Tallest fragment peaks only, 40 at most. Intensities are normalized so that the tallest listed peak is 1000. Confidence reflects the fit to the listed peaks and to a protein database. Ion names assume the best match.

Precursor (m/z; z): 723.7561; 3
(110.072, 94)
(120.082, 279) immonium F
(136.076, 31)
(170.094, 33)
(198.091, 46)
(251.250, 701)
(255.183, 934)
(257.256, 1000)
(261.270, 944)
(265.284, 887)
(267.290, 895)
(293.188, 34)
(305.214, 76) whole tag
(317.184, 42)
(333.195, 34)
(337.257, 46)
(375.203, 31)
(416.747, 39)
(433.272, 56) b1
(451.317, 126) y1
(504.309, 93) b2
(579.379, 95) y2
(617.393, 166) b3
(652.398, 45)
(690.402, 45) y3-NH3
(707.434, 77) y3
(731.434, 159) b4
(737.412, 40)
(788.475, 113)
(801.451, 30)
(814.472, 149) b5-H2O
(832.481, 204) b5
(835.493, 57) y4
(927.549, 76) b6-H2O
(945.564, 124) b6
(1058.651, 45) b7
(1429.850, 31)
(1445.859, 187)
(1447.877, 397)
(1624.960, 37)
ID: [TMTpro]-QALNTLLFEQQQK[TMTpro] (high, 99%)
PTMs: a TMTpro tag on the N-terminus and a TMTpro tag on K13 | Precursor error: +0.7 ppm | Bonds covered: 11 of 12 | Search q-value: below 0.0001 | Protein: Sodium-coupled neutral amino acid transporter 10 isoform X1 (Slc38a10, A0A9J7GF14) | Organism: Cricetulus griseus | Residues the ladder does not order: F8-E9

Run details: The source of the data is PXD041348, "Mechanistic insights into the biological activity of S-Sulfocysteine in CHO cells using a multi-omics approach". Species: Cricetulus griseus. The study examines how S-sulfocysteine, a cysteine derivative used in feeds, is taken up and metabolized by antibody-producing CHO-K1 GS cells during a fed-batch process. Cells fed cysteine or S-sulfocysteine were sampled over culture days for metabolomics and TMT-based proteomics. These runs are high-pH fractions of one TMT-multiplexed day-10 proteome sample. Sample details: run type: fraction series; strain: CHO-K1 GS; material: cells; extract: tryptic peptides, high pH reversed-phase fraction; fraction: fraction 4. Protein cleavage by trypsin. Instrument: timsTOF Pro.